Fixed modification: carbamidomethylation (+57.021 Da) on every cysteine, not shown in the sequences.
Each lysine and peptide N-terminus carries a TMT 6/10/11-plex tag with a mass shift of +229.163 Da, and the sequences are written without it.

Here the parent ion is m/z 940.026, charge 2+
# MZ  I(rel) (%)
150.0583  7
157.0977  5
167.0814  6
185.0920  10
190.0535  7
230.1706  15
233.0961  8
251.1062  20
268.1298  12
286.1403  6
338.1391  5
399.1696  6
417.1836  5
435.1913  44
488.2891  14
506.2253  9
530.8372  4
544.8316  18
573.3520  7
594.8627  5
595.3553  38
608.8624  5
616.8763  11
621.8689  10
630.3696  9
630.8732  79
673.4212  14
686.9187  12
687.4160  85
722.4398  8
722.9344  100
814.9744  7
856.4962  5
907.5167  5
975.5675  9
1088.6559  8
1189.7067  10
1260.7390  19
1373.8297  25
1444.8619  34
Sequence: MQKEITALAPSTM - almost certain
Modified residues: only the fixed ones; Matched intensity: 82%; Bond coverage: 9 of 12; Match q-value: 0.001; Order not fixed by the main ion series: M1-E4
What each peak is: 150.0583 (y1); 157.0977 (int(PS-CO)); 167.0814 (int(PS-H2O)); 185.0920 (int(PS)); 230.1706 (intact tag); 233.0961 (y2-H2O); 251.1062 (y2); 268.1298 (int(PST-H2O)); 286.1403 (int(PST)); 338.1391 (y3); 417.1836 (y4-H2O); 435.1913 (y4); 506.2253 (y5); 595.3553 (b6++); 621.8689 (b7-H2O++); 630.8732 (b7++); 687.4160 (b8++); 722.9344 (b9++); 814.9744 (b11++); 856.4962 (b12-H2O++); 975.5675 (b4); 1088.6559 (b5); 1189.7067 (b6); 1260.7390 (b7); 1373.8297 (b8); 1444.8619 (b9)

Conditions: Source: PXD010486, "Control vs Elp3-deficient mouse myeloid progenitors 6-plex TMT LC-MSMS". The sample was taken from Mus musculus. Conditions of this sample: material: bone marrow myeloid progenitor cells (Lineage- Sca1- Kit+); genotypes mixed: control (Elp3 floxed) and Elp3-deficient (Elp3 floxed vav-iCre), 3 each. The protein sample was treated with trypsin for digestion. Acquisition instrument: Q Exactive.